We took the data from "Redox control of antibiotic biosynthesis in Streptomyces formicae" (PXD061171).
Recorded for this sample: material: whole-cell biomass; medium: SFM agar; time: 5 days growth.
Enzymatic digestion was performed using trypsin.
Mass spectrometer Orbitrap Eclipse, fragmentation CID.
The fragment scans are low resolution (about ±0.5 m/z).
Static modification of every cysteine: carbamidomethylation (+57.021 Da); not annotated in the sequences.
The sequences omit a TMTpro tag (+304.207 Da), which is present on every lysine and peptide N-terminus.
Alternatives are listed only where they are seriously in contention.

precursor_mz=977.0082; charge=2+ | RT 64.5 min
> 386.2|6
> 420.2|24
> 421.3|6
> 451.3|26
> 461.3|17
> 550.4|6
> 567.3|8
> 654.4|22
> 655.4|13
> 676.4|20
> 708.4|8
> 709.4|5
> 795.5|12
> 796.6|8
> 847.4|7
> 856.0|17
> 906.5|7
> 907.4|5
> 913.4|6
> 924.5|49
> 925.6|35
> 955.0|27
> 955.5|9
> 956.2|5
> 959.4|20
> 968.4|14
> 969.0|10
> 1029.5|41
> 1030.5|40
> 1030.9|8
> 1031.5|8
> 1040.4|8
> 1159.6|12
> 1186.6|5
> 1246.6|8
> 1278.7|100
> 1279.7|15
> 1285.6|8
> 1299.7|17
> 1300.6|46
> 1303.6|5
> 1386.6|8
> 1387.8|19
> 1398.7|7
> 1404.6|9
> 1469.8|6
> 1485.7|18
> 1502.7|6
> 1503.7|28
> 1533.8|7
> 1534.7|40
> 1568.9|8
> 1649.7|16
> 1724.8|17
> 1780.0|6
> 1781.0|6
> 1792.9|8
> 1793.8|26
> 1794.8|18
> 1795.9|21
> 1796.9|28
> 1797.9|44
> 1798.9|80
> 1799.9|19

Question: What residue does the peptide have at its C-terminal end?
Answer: Lysine [K].

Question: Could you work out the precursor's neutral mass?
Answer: In daltons, 1952.002, from (m/z − 1.00728) × 2.

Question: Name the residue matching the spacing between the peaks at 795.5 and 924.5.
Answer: Taking the difference yields 129.0, in agreement with glutamate (E), residue mass 129.0.

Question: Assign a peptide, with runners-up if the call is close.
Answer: DFSPYDESGTVK [confident, 99%]

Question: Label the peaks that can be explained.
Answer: 451.3 y(1) +K, 550.4 y(2) +V, 708.4 y(4) +GT, 795.5 y(5) +S, 924.5 y(6) +E, 1299.7 y(9) +PYD, 1386.6 y(10) +S, 1533.8 y(11) +F, 420.2 b(1) +D, 567.3 b(2) +F, 654.4 b(3) +S, 1029.5 b(6) +PYD, 1502.7 b(11), 906.5 y(6)-H2O, 1285.6 b(9)-NH3, 969.0 precursor-NH3++, 421.3 b(1) isotope, 796.6 y(5) isotope, 925.6 y(6) isotope

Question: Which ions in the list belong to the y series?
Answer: y1, y2, y4, y5, y6, y9, y10 and y11.

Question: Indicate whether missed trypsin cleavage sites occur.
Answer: Zero.

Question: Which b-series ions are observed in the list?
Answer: b1, b2, b3, b6 and b11.